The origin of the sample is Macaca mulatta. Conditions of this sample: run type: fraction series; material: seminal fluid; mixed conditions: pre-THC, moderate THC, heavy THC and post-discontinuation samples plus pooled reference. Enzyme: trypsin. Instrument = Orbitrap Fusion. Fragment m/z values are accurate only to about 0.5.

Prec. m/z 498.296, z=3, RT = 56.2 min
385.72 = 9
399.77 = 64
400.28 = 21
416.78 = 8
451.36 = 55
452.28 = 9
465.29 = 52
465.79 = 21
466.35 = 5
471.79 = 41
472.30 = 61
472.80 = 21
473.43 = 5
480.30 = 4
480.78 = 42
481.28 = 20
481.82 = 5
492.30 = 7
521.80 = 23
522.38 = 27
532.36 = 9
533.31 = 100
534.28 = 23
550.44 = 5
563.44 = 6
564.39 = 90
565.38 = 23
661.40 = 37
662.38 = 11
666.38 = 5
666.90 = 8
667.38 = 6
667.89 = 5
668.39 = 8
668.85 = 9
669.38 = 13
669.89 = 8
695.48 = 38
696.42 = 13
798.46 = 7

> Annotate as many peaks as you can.
y1 +K(tmtpro) (451.36) | y2 +L (564.39) | y3 +M (695.48) | y4++ +H (416.78) | y5++ +Q (480.78) | b2 +(tmtpro)-LD (533.31) | b3 +Q (661.40) | b4 +H (798.46) | b4++ (399.77) | b5++ +M (465.29) | b6++ +L (521.80) | y1 isotope (452.28) | b2 isotope (534.28) | y2 isotope (565.38) | b3 isotope (662.38) | y3 isotope (696.42)

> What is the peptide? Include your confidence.
(tmtpro)-LDQHMLK(tmtpro)
Probability: 99%

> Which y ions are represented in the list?
y1, y2, y3, y4 and y5.

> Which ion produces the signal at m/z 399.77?
m/z 399.77: b4++, the first 4 residues (LDQH), charge 2+.

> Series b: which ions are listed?
b2, b3, b4, b5 and b6.

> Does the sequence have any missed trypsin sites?
No, none.